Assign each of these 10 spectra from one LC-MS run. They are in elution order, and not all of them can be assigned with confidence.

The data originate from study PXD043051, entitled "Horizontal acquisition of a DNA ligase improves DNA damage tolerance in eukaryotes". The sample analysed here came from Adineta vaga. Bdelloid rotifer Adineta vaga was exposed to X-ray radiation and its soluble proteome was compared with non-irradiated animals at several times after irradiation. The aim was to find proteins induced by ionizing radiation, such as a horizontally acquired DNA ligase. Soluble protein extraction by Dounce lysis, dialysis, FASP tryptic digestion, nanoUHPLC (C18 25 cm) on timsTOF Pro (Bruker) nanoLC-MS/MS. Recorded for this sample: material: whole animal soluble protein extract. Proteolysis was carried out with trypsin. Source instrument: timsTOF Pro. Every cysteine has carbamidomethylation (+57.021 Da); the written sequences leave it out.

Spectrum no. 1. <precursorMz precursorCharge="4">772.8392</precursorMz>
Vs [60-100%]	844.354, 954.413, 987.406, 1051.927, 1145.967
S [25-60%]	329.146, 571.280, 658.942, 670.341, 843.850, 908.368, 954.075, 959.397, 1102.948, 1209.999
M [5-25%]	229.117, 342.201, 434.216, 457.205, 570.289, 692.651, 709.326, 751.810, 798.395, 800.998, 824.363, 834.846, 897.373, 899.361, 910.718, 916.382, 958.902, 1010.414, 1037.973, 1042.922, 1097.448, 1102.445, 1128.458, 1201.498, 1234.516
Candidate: VEIGGDVQSTDGTEPSHMHTADDENYQR (90%)
Calculated monoisotopic mass: 3087.3112 Da; Matched intensity: 54%; Cleavages seen: 11 of 27
Matched peaks: y26 3+ iso1 954.413; y20 2+ 1145.967; y18 2+ 1051.927; b6 571.280; y19 2+ iso1 1102.948; b7 670.341; y26 3+ 954.075; int(GGDV) 329.146; y21 2+ 1209.999; y18-H2O 2+ 1042.922; b2 229.117; y19 2+ 1102.445; y25 3+ 916.382; y21-NH3 2+ 1201.498; y6 824.363; b8 798.395; y5 709.326; y8 1010.414; y24 3+ 897.373; b3 342.201

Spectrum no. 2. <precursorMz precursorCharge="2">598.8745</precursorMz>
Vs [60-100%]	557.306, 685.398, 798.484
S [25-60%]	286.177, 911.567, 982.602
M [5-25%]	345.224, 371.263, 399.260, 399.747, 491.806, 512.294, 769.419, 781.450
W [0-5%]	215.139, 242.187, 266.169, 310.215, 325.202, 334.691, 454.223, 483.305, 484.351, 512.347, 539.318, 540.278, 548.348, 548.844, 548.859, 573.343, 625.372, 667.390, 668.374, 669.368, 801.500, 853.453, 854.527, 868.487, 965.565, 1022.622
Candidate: TLAIIKPDAVR (99%)
Calculated monoisotopic mass: 1195.7289 Da; Matched intensity: 87%; Cleavages seen: 8 of 10
Matched peaks: y7 798.484; y5 557.306; y6 685.398; y9 982.602; y8 911.567; b3 286.177; y9 2+ 491.806; b4 399.260; y3 345.224; a4 371.263; y7 2+ 399.747; y7-NH3 781.450; y5-NH3 540.278; int(IK) 242.187; y6-NH3 668.374; a5 484.351; y6-H2O 667.390; y10 2+ 548.348; b2 215.139; b5 512.347; y6-NH3 2+ 334.691; b10 1022.622

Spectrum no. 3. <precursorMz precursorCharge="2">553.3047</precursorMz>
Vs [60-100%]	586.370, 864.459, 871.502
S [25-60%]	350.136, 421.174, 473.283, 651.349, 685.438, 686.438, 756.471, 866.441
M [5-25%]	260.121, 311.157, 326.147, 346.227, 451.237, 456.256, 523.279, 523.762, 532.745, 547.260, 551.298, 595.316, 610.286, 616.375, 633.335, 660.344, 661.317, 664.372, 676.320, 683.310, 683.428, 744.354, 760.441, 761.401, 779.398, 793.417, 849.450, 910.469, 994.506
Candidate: AYDAVIQGIR (99%)
Calculated monoisotopic mass: 1104.5928 Da; Matched intensity: 42%; Cleavages seen: 5 of 9
Matched peaks: y5 586.370; y8 871.502; y7 756.471; y6 685.438; y4 473.283; b3 350.136; b4 421.174; y4-NH3 456.256; b6 633.335; b7-NH3 744.354

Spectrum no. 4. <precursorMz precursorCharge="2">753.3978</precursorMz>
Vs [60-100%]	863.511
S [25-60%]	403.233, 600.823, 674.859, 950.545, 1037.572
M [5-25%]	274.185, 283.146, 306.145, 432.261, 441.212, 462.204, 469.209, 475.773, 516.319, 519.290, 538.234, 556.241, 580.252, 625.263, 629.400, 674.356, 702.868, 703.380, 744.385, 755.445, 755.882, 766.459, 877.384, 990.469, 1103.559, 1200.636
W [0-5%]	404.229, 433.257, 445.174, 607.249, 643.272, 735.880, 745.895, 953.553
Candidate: TGFYSSPHLIEVR (99%)
Calculated monoisotopic mass: 1504.7674 Da; Matched intensity: 83%; Cleavages seen: 11 of 12
Matched peaks: y7 863.511; y8 950.545; y9 1037.572; y10 2+ 600.823; y3 403.233; precursor-H2O 2+ 744.385; y5 629.400; b3 306.145; y6 766.459; y4 516.319; y10 1200.636; y7 2+ 432.261; b4 469.209; y9 2+ 519.290; a4 441.212; y12 2+ 702.868; y11 2+ 674.356; y2 274.185; b9 990.469; b6-H2O 625.263; b5 556.241; b5-H2O 538.234; b10 1103.559; y8 2+ 475.773; b8 877.384; b6 643.272

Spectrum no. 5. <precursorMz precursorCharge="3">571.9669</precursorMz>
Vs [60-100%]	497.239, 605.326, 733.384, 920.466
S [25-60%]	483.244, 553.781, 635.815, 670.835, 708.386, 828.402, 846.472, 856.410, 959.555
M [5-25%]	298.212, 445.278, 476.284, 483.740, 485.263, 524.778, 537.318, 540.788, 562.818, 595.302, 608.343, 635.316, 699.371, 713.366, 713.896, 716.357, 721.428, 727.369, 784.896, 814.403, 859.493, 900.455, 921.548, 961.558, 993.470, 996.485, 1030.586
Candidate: TWRPWEHIYALNK (99%)
Calculated monoisotopic mass: 1712.8787 Da; Matched intensity: 36%; Cleavages seen: 6 of 12
Matched peaks: b7 2+ 497.239; b6 856.410; b8 2+ 553.781; b10 2+ 670.835; b9 2+ iso1 635.815; a5 699.371; y6 721.428; b9 2+ 635.316; b7 993.470; y5 608.343; b5 727.369; y8-H2O 2+ 485.263; y4 445.278

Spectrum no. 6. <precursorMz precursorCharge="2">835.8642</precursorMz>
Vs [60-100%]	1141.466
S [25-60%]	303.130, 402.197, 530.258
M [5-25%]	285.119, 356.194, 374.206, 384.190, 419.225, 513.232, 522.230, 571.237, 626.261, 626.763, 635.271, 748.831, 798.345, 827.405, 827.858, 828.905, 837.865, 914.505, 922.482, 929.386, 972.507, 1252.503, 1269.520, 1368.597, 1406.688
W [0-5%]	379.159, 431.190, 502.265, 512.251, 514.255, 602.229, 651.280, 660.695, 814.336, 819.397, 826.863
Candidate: SSQVQPDMFEDMTR (99%)
Calculated monoisotopic mass: 1669.7076 Da; Matched intensity: 78%; Cleavages seen: 8 of 13
Matched peaks: y9 1141.466; b4 402.197; b5 530.258; b3 303.130; y10 1269.520; y6 798.345; a4 374.206; b3-H2O 285.119; y7 929.386; b5-NH3 513.232; y12 2+ 748.831; y11 1368.597; y10-NH3 1252.503; y9 2+ 571.237; b4-H2O 384.190; y4 522.230; y10 2+ 635.271; int(QVQ) 356.194; y10-H2O 2+ 626.261; precursor-H2O 2+ 826.863; b5-H2O 512.251; y5 651.280; a5 502.265

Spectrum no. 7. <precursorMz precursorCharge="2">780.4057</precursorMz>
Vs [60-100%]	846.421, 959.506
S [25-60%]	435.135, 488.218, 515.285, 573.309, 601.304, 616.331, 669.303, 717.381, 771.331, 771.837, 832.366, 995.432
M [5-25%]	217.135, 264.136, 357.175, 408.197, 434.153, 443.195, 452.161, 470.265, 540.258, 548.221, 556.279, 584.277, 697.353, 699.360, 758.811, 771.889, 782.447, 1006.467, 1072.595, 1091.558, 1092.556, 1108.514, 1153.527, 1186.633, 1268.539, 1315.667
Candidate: CIVDIELVLSENR (50%); or CIVDILEVLSENR (40%)
Matched peaks (top candidate): y8 959.506; y6 717.381; b4 488.218; b5 601.304; y9 1072.595; precursor-NH3 2+ 771.889
Likely also present: QYCLYYEMAYR, charge 2, m/z 780.34; its peaks: y4 540.258; y5 669.303; y6 832.366; y8 1108.514; y9 1268.539

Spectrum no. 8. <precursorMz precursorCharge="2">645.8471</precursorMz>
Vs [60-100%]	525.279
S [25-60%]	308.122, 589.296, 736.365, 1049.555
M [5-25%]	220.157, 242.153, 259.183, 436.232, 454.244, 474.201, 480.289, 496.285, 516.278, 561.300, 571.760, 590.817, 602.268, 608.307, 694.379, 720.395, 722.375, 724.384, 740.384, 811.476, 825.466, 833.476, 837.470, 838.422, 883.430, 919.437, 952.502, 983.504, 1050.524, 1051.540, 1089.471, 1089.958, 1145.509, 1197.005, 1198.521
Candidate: LGAPDLLDSVYK (90%)
Calculated monoisotopic mass: 1289.6867 Da; Matched intensity: 37%; Cleavages seen: 5 of 11
Matched peaks: y9 2+ 525.279; y9 1049.555; y7 837.470; y6 724.384; y4 496.285; y8 952.502; b3 242.153; y9-H2O 2+ 516.278

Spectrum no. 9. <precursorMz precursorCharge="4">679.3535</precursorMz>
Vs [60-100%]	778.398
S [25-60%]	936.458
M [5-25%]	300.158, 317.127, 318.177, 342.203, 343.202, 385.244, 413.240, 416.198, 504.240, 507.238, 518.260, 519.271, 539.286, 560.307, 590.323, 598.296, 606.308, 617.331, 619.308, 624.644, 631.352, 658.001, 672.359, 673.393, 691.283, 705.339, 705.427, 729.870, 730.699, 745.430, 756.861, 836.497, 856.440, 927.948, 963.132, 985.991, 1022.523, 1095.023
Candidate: LLDAIFAVCGVPDSHFRPISSAVDK (99%)
Calculated monoisotopic mass: 2713.3898 Da; Matched intensity: 63%; Cleavages seen: 12 of 24
Matched peaks: y14 2+ 778.398; y17 2+ 936.458; b4 413.240; y16 2+ 856.440; int(VCG) 317.127; y12 2+ 672.359; b6 673.393; y18 2+ 985.991; y13 2+ 729.870; y17 3+ 624.644; y5 519.271; y10 2+ 560.307; y17-NH3 2+ 927.948; b3 342.203; y6 606.308; a4 385.244; int(VCGV) 416.198; y3-H2O 343.202

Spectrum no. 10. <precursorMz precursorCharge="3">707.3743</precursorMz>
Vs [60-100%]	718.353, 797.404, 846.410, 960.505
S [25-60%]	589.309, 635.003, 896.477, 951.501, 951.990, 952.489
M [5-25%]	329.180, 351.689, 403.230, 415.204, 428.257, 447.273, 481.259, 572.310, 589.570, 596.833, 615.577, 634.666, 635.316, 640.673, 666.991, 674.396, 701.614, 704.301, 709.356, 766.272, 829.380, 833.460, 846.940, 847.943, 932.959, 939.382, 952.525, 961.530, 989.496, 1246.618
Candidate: TVQVVPHITDAIQEWVER (99%)
Calculated monoisotopic mass: 2119.1062 Da; Matched intensity: 70%; Cleavages seen: 9 of 17
Matched peaks: y13 2+ 797.404; y16 2+ 960.505; y6 846.410; y5 718.353; y16-NH3 2+ iso1 952.489; y15 2+ 896.477; y16-NH3 2+ 951.990; y4 589.309; y16-H2O 2+ 951.501; y14 2+ 846.940; b11-H2O 2+ 572.310; y3 403.230; b3 329.180; y16 3+ 640.673; y10 1246.618; int(PHITDA) 635.316; int(VPHI) 447.273; b4 428.257; y6-NH3 829.380